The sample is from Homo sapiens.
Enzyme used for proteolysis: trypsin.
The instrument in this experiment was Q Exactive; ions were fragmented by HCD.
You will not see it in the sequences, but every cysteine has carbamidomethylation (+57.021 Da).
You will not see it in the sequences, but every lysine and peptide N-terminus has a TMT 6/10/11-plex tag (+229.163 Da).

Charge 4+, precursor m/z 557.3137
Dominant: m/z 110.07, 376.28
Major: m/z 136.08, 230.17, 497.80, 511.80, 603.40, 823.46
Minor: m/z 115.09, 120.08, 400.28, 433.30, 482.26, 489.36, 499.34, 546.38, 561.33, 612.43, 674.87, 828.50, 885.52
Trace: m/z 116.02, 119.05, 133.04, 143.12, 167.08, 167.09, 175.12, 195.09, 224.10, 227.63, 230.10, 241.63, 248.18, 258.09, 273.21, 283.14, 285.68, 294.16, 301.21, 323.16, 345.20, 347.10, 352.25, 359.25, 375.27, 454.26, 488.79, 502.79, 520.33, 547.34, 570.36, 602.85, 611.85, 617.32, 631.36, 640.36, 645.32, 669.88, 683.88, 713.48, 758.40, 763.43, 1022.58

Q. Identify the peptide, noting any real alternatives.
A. AVVITDGHVTGSPCGGIK
Estimated confidence: secure, 99%

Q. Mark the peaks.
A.
* 110.07 = immonium H
* 133.04 = immonium C(cam)
* 167.09 = int GH-CO
* 195.09 = int GH
* 230.10 = int PC-CO
* 230.17 = intact tag
* 258.09 = int PC
* 273.21 = a1+
* 294.16 = int GHV
* 301.21 = b1+
* 359.25 = y1-NH3+
* 376.28 = y1+
* 400.28 = b2+
* 489.36 = y2+
* 499.34 = b3+
* 502.79 = b8-H2O++
* 511.80 = b8++
* 546.38 = y3+
* 561.33 = b9++
* 602.85 = b10-H2O++
* 603.40 = y4+
* 611.85 = b10++
* 612.43 = b4+
* 631.36 = b11-H2O++
* 640.36 = b11++
* 674.87 = b12-H2O++
* 683.88 = b12++
* 713.48 = b5+
* 763.43 = y5+
* 828.50 = b6+
* 885.52 = b7+
* 1022.58 = b8+

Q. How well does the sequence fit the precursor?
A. Compared with the calculated m/z (557.3134), the error amounts to +0.6 ppm.

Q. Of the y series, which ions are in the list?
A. y1, y2, y3, y4 and y5.

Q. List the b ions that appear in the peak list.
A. b1, b2, b3, b4, b5, b6, b7, b8, b9, b10, b11 and b12.